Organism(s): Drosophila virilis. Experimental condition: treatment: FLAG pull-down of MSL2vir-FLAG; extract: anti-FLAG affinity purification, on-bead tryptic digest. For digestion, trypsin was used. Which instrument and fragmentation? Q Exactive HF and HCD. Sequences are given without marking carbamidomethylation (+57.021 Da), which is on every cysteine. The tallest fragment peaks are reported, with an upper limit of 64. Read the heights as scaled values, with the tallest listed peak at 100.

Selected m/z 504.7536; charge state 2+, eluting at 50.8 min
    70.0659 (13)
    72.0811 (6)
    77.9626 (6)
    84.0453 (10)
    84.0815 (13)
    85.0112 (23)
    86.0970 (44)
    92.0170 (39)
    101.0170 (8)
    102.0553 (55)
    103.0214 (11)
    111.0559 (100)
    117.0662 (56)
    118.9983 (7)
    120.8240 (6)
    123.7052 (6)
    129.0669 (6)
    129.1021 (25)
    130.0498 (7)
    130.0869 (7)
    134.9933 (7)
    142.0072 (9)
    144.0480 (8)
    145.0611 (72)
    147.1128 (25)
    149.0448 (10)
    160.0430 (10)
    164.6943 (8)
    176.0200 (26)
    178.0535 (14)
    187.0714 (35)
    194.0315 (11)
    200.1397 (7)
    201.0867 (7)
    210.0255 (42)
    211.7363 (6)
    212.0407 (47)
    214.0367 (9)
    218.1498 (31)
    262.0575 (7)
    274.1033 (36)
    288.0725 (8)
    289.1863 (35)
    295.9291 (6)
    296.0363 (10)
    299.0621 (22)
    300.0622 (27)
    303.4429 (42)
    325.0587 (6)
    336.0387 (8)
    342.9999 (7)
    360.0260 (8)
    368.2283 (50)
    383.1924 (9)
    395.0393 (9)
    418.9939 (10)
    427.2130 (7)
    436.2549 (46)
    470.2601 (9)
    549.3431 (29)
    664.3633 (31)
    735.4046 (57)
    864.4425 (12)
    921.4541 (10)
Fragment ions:
147.1128,y(1)
218.1498,y(2)
289.1863,y(3)
436.2549,y(4)
549.3431,y(5)
664.3633,y(6)
735.4046,y(7)
864.4425,y(8)
921.4541,y(9)
145.0611,b(2)
274.1033,b(3)
129.1021,y(1)-H2O
130.0869,y(1)-NH3
200.1397,y(2)-H2O
117.0662,a(2)
84.0453,imm(E-H2O)
84.0815,imm(K-NH3)
86.0970,imm(L/I)
102.0553,imm(E)
Potential peptides:
1) SGEADIFAAK, probability 99%
PTMs: none; Calculated mass: 1007.4924 Da; Explained intensity: 45%; Bond coverage: 9 of 9; Protein match: Large ribosomal subunit protein eL6 (Dvir\GJ24129, B4M101); Protein's organism: Drosophila virilis; Residues whose order the peaks leave open: none